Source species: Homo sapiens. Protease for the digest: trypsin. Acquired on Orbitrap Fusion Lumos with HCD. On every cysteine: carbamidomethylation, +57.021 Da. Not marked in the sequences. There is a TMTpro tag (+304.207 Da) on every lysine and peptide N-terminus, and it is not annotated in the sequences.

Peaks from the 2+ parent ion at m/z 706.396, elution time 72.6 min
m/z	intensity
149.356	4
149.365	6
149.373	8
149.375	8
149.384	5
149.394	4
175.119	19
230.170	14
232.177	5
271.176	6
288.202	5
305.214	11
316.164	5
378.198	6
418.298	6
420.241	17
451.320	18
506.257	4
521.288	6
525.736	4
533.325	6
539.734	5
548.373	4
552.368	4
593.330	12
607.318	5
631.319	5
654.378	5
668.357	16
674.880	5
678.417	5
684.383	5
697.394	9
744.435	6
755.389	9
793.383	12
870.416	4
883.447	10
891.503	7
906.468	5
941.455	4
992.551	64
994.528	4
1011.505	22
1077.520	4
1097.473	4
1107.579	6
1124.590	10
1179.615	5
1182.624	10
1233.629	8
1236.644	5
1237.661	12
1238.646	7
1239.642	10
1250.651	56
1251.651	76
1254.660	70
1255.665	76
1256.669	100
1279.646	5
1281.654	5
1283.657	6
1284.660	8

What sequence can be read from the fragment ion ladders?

Neutral precursor mass: 1410.777 Da, from m/z 706.396 at charge 2+.

y ladder from the C-terminus, baseline water + proton = 19.018:
y1 175.119: +156.101 = R
y2 288.202: +113.083 = L/I
y 744.435: +456.233 = a gap, left open
y 891.503: +147.068 = F
y 992.551: +101.048 = T
Subtracting the last y ion from MH+: 419.23 = D with the terminal +304.21

Stepping through the b ions from the N-terminus, beginning from a proton (1.007):
b1 420.241: +419.234 = D with the terminal +304.21
b2 521.288: +101.047 = T
b3 668.357: +147.069 = F
b4 755.389: +87.032 = S
b5 883.447: +128.058 = Q
b6 1011.505: +128.058 = Q
b7 1124.590: +113.085 = L/I
From the last b ion to the whole peptide (MH+, less water): 269.18 = perhaps L/I + R (order unknown)

Matched to DTFSQQILR, 1410.779 Da calc. The mass differences alone cannot distinguish L from I.

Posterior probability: 99%
Peak labels:
m/z 175.119: y1
m/z 271.176: y2-17
m/z 288.202: y2
m/z 305.214: cleaved tag
m/z 420.241: b1
m/z 521.288: b2
m/z 668.357: b3
m/z 697.394: precursor-18^2
m/z 744.435: y6
m/z 755.389: b4
m/z 883.447: b5
m/z 891.503: y7
m/z 992.551: y8
m/z 1011.505: b6
m/z 1124.590: b7